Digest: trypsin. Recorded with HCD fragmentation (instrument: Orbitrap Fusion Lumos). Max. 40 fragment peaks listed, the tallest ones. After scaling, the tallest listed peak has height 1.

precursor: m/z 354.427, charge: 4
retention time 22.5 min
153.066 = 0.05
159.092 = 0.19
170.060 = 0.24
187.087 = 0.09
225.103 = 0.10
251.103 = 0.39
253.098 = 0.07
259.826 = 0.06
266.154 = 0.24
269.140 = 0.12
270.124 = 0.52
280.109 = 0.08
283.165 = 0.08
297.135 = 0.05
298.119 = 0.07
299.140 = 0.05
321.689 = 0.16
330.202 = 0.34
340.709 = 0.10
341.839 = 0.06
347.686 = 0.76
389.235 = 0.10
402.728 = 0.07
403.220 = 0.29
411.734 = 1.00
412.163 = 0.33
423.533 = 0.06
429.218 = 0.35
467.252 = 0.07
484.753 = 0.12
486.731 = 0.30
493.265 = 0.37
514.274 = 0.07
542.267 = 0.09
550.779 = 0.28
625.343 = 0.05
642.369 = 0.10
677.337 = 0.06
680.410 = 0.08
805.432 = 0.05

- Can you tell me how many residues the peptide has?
  10 residues.

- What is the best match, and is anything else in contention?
    QWDYYARREK 99%

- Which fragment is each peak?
  159.092 imm. W, 297.135 b2-H2O, 298.119 b2-NH3, 321.689 y5-NH3^2, 330.202 y5^2, 402.728 y6-H2O^2, 403.220 y6-NH3^2, 411.734 y6^2, 412.163 b3-H2O, 423.533 b9^3, 484.753 y7-NH3^2, 493.265 y7^2, 542.267 y8-NH3^2, 550.779 y8^2, 642.369 y5-NH3, 805.432 y6-NH3

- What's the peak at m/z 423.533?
  Assignment for m/z 423.533: b9^3, i.e. the first 9 residues (QWDYYARRE), charge 3+.

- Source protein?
  Pre-mRNA 3'-end-processing factor FIP1 (FIP1L1, Q6UN15, Homo sapiens), residues 450 to 459 (not unique: other genes encoding it, 1).

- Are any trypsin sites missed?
  The count is 2, after R7 and R8.